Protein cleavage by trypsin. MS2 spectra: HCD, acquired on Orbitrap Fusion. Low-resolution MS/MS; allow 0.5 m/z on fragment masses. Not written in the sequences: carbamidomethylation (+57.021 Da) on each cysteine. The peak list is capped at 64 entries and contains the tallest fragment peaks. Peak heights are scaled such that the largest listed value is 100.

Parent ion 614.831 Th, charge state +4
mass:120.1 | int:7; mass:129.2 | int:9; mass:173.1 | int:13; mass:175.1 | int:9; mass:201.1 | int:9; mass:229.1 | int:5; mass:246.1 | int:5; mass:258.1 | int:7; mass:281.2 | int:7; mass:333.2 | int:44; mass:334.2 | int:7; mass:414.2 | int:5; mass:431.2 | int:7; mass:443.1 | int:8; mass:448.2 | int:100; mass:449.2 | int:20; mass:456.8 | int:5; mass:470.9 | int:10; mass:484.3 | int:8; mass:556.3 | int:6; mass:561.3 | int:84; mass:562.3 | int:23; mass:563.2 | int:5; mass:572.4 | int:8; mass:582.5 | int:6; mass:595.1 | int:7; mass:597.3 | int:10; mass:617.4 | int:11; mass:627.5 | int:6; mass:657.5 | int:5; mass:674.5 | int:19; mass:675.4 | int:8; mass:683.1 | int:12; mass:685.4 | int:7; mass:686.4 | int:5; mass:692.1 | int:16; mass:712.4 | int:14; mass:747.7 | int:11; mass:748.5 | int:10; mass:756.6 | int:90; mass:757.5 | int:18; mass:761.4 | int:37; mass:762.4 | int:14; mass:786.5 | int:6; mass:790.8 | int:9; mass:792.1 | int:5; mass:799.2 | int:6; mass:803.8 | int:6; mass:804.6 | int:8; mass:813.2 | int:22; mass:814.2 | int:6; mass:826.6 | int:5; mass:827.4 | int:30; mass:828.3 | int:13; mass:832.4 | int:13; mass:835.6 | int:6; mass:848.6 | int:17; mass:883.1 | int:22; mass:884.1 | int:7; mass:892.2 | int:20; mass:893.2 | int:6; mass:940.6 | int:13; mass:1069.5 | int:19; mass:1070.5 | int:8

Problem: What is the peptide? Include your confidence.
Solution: VRDLLDDLEGKQEIASLLDSAR [99%]

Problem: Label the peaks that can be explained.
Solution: {"y4": 448.2, "b13 2+": 756.6, "y5": 561.3, "y3": 333.2, "y7": 761.4, "b7": 827.4, "y5 isotope": 562.3, "b16-H2O 2+": 883.1, "b14 2+": 813.2, "b16 2+": 892.2, "y4 isotope": 449.2, "b9": 1069.5, "y6": 674.5, "b15 2+": 848.6, "b12 2+": 692.1, "y7 isotope": 762.4, "b6": 712.4, "y8": 832.4, "b7 isotope": 828.3, "b8": 940.6, "b12-H2O 2+": 683.1, "b8 2+": 470.9, "b5": 597.3, "y1": 175.1, "b9 isotope": 1070.5, "b4": 484.3, "y6 isotope": 675.4, "y4-NH3": 431.2, "y5 2+": 281.2, "y13-H2O 2+": 685.4, "y2-NH3": 229.1, "b7 2+": 414.2, "y2": 246.1}

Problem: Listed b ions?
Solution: b4, b5, b6, b7, b8, b9, b12, b13, b14, b15 and b16.

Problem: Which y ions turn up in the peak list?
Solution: y1, y2, y3, y4, y5, y6, y7 and y8.

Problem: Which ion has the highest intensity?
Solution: The signal at m/z 448.2 corresponds to y4, namely the last 4 residues (DSAR), charge 1+.